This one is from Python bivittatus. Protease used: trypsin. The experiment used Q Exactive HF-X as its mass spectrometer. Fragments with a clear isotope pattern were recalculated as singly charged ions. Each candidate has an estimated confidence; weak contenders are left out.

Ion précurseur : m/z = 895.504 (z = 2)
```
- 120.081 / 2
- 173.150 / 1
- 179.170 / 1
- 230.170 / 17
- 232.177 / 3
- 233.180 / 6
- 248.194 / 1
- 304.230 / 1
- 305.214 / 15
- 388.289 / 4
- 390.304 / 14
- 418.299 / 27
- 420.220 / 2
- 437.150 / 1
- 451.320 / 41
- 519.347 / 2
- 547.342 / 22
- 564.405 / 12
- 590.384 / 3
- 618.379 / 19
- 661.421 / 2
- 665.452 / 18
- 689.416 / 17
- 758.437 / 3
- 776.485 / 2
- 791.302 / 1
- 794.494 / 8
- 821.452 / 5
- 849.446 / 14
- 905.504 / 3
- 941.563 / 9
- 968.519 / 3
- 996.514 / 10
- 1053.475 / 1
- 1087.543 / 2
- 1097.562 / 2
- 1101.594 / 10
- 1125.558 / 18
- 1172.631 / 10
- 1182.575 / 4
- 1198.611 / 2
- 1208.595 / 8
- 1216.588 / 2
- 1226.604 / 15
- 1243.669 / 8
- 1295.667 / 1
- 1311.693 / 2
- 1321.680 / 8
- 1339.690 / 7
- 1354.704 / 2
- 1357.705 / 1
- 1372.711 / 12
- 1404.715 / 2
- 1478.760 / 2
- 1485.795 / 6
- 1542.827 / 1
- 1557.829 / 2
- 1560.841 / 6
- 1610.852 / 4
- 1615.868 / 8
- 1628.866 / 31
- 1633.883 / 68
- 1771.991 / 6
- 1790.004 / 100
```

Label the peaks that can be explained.
* 451.320 = y1
* 564.405 = y2
* 665.452 = y3
* 794.494 = y4
* 941.563 = y5
* 1101.594 = y6
* 1172.631 = y7
* 1243.669 = y8
* 1372.711 = y9
* 418.299 = b1
* 547.342 = b2
* 618.379 = b3
* 689.416 = b4
* 849.446 = b5
* 996.514 = b6
* 1125.558 = b7
* 1226.604 = b8
* 1339.690 = b9
* 776.485 = y4-H2O
* 1354.704 = y9-H2O
* 1208.595 = b8-H2O
* 1321.680 = b9-H2O
* 390.304 = a1
* 519.347 = a2
* 590.384 = a3
* 661.421 = a4
* 821.452 = a5
* 968.519 = a6
* 1097.562 = a7
* 1198.611 = a8
* 1311.693 = a9
* 1790.004 = parent
* 437.150 = internal C[+57.0215]FE
* 120.081 = imm F
* 305.214 = cleaved tag

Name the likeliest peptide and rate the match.
[+304.2071]-IEAAC[+57.0215]FETIK[+304.2071]
Confidence: 99%

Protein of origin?
Isocitrate dehydrogenase [NAD] subunit, mitochondrial (IDH3A, A0A9F3QTZ4), residues 327 to 336.

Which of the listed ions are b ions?
b1, b2, b3, b4, b5, b6, b7, b8 and b9.